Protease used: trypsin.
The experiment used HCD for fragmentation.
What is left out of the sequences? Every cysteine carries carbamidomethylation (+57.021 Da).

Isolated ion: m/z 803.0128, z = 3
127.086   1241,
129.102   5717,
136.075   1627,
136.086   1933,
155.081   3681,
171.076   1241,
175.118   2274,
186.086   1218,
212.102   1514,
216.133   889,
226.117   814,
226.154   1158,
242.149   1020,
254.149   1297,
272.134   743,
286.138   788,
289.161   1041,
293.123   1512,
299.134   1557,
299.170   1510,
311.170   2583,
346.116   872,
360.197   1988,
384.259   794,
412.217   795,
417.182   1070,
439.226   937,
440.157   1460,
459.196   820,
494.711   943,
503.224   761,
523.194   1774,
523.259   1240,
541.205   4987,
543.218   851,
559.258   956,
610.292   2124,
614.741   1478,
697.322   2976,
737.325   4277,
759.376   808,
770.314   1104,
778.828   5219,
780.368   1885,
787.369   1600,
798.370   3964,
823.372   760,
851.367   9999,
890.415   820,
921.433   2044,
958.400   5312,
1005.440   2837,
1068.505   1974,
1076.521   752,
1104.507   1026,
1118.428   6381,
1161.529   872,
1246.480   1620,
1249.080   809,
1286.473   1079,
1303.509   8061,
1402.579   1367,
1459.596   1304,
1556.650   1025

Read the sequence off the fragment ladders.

Given a precursor m/z of 803.0128 and a charge of 3+, the neutral mass equals 2406.017 Da.

Stepping through the y ions from the C-terminus, beginning from water plus a proton (19.018):
y1 175.118: +156.100 = R
y2 289.161: +114.043 = N
y3 360.197: +71.036 = A
y4 523.259: +163.062 = Y
y5 610.292: +87.033 = S
y6 697.322: +87.030 = S
y7 798.370: +101.048 = T
y8 958.400: +160.030 = C(+57.02)
y9 1118.428: +160.028 = C(+57.02)
y10 1246.480: +128.052 = Q
y11 1303.509: +57.029 = G
y12 1402.579: +99.070 = V
y13 1459.596: +57.017 = G
y14 1556.650: +97.054 = P
From the last y ion up to MH+: 850.37 = an unassigned stretch

From the N-terminus, the b series, with one proton (1.007) as its origin:
b? 440.157: +439.150 = an unassigned stretch
b? 541.205: +101.048 = T
b? 737.325: +196.120 = perhaps P + V (order unknown)
b? 851.367: +114.042 = N
b? 1005.440: +154.073 = perhaps G + P (order unknown)
b? 1104.507: +99.067 = V
b? 1161.529: +57.022 = G

The steps fix <439.150>T<196.120>NPGVGQCCTSSYANR, where a mass stands for residues that they leave open.

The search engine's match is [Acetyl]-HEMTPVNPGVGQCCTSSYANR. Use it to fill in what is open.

[Acetyl]-HEM weighs 439.153, for the gap of 439.150.
PV weighs 196.121, for the gap of 196.120.
Calculated mass 2406.015 Da; observed 2406.017 Da.

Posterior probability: 0.99
Marked peaks:
ion	m/z
int(PG-CO)	127.086
Imm-Y	136.075
int(PG)	155.081
y1	175.118
int(GQ)	186.086
int(NP)	212.102
int(PGV)	254.149
y2-NH3	272.134
y2	289.161
int(PVN)	311.170
int(GQC)	346.116
y3	360.197
int(TPVN)	412.217
b7-H2O²⁺	417.182
int(PGVGQ)	439.226
b3	440.157
b9-NH3²⁺	494.711
b9²⁺	503.224
b4-H2O	523.194
y4	523.259
b4	541.205
y5	610.292
y10-H2O²⁺	614.741
y6	697.322
b6	737.325
y14-NH3²⁺	770.314
y14²⁺	778.828
y7	798.370
a7	823.372
b7	851.367
y8	958.400
b9	1005.440
b10	1104.507
y9	1118.428
b11	1161.529
y10	1246.480
y11-NH3	1286.473
y11	1303.509
y12	1402.579
y13	1459.596
y14	1556.650